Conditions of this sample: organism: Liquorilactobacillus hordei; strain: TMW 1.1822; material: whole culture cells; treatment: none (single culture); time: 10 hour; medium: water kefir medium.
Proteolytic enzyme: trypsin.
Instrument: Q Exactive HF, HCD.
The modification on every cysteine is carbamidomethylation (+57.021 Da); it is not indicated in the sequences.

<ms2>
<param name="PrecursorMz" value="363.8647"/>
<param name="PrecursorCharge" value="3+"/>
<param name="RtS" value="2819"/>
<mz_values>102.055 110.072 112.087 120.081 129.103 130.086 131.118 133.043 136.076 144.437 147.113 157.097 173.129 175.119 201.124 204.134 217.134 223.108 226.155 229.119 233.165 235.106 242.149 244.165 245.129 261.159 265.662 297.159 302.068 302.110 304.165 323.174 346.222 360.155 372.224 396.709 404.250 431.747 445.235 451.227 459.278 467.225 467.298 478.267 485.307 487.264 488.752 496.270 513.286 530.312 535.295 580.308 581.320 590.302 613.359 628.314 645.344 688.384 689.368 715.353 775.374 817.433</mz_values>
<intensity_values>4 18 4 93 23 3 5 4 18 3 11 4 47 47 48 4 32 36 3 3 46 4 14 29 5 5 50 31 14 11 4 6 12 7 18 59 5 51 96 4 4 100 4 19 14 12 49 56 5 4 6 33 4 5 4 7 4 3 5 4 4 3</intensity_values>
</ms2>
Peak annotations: imm R-NH3 = 112.09, imm F = 120.08, a(2) = 173.13, y(1) = 175.12, b(2) = 201.12, int(PF-CO) = 217.13, int(PF) = 245.13, y(5)(2+) = 265.66, y(8)(3+) = 297.16, y(6)(2+) = 323.17, int(PFD) = 360.16, y(7)(2+) = 396.71, y(8)(2+) = 445.24, y(4) = 459.28, y(9)(2+) = 488.75, y(5)-NH3 = 513.29, y(5) = 530.31, y(6)-NH3 = 628.31, y(6) = 645.34
Leading candidate: ISPFDAAGRR [near certain, 99%]
Elemental formula: C47H76N16O14 | Monoisotopic mass: 1088.5727 Da | Precursor mass error: -0.4 ppm | Matched intensity: 49% | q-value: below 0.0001 | Precursor neutral mass: 1088.572 Da | Stretches of unproven order: A7-R9